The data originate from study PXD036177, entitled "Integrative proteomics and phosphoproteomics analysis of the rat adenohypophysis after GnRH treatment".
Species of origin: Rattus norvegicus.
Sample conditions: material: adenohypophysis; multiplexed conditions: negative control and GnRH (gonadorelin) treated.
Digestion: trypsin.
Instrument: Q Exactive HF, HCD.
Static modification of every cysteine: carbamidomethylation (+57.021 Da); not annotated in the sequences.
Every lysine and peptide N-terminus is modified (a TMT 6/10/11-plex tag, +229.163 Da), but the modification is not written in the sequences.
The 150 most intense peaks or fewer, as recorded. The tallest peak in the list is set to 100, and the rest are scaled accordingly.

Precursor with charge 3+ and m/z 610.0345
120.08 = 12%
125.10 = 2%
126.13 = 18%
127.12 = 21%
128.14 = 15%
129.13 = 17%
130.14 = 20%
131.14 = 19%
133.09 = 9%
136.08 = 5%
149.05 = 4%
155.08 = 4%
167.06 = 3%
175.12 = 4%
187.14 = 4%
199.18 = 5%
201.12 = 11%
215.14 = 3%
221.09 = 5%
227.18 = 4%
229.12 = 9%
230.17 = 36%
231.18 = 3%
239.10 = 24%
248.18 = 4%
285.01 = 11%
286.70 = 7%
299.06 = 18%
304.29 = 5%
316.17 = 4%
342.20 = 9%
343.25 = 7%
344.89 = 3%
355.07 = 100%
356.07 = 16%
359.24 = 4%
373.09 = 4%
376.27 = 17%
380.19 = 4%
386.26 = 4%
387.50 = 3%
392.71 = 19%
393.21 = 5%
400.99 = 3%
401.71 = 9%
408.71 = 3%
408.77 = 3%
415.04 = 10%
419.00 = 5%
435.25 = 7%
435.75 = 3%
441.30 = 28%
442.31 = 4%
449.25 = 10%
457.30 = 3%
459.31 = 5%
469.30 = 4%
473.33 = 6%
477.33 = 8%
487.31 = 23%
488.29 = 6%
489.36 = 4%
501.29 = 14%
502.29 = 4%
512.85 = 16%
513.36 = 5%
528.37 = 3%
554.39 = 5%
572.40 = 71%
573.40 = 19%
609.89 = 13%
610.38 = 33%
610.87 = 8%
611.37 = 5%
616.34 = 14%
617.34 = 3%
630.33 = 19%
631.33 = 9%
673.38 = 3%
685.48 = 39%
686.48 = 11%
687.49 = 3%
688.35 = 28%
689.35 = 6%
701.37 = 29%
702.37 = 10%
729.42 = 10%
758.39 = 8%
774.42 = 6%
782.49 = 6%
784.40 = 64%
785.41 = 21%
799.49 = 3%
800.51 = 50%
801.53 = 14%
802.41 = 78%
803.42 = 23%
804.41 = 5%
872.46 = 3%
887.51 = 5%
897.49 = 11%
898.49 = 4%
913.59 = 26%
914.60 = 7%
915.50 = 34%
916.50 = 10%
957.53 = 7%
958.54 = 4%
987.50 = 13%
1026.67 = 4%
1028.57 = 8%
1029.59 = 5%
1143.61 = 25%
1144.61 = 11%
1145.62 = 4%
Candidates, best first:
- GVDEATIIDILT[Dehydrated]K [highly likely]
PTMs: dehydration on T12
Molecular formula: C77[13C]8H144N16[15N]2O25
Precursor mass error: +3.1 ppm
Bonds covered: 11 of 12
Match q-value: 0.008
Source protein: Annexin A1 (Anxa1, P07150)
Location: 59-71
Measured neutral mass: 1827.082 Da
Residues whose order the peaks leave open: G1-V2
Marked peaks: 126.13 (reporter), 127.12 (reporter), 128.14 (reporter), 129.13 (reporter), 130.14 (reporter), 131.14 (reporter), 187.14 (int(TI-CO)), 199.18 (int(II-CO)), 201.12 (int(ID-CO)), 215.14 (int(TI)), 227.18 (int(II)), 229.12 (int(ID)), 230.17 (intact tag), 231.18 (intact tag iso1), 286.70 (y3²⁺), 342.20 (int(IID)), 343.25 (y4²⁺), 359.24 (y1-NH3), 376.27 (y1), 386.26 (b2), 441.30 (y2-H2O), 442.31 (y2-H2O iso1), 457.30 (y6²⁺), 459.31 (y2), 501.29 (b3), 502.29 (b3 iso1), 554.39 (y3-H2O), 572.40 (y3), 573.40 (y3 iso1), 630.33 (b4), 631.33 (b4 iso1), 673.38 (a5), 685.48 (y4), 686.48 (y4 iso1), 687.49 (y4 iso2), 701.37 (b5), 702.37 (b5 iso1), 774.42 (a6), 782.49 (y5-H2O), 784.40 (b6-H2O), 785.41 (b6-H2O iso1), 800.51 (y5), 802.41 (b6), 803.42 (b6 iso1), 887.51 (a7), 897.49 (b7-H2O), 898.49 (b7-H2O iso1), 913.59 (y6), 914.60 (y6 iso1), 915.50 (b7), 916.50 (b7 iso1), 1026.67 (y7), 1028.57 (b8), 1143.61 (b9), 1144.61 (b9 iso1), 1145.62 (b9 iso2)